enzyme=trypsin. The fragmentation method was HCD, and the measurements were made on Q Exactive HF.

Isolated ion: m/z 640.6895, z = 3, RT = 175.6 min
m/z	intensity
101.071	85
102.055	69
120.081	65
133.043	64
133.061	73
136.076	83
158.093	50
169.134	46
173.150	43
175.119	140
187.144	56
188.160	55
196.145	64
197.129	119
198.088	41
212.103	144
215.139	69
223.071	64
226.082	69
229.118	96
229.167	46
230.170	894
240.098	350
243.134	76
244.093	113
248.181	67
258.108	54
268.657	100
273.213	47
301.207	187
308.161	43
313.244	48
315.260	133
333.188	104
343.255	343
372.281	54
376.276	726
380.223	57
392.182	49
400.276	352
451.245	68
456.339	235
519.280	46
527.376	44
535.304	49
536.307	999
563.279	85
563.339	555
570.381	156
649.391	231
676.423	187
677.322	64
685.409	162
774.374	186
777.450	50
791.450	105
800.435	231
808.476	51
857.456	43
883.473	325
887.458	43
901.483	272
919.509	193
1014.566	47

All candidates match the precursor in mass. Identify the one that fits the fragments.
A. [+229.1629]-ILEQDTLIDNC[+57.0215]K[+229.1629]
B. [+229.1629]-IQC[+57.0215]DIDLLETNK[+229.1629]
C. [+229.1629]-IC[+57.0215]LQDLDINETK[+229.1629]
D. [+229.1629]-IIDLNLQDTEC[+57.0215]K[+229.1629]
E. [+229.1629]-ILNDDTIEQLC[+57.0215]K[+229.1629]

Option E: [+229.1629]-ILNDDTIEQLC[+57.0215]K[+229.1629]. Matched b and y ions: 5 for A, 2 for B, 2 for C, 5 for D and 12 for E.

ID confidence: confident
Fragment matches:
101.071: immonium Q
102.055: immonium E
133.043: immonium C(cam)
187.144: int(TI-28)
197.129: int(TI-18)
215.139: int(TI)
230.170: cleaved tag
240.098: int(EQ-18)
243.134: int(IE)
258.108: int(EQ)
268.657: y2^2+
315.260: a1
343.255: b1
376.276: y1
456.339: b2
519.280: y2-17
536.307: y2
570.381: b3
649.391: y3
685.409: b4
777.450: y4
800.435: b5
883.473: b6-18
901.483: b6
1014.566: b7
Likely interfering peptide: [+229.1629]-AVYIDQILPNTEASR (3+, m/z 640.35): y1 175.119, y3 333.188, b2 400.276, y5 563.279, b3 563.339, b4 676.423, y6 677.322, y7 774.374, b5 791.450, y8 887.458, b6 919.509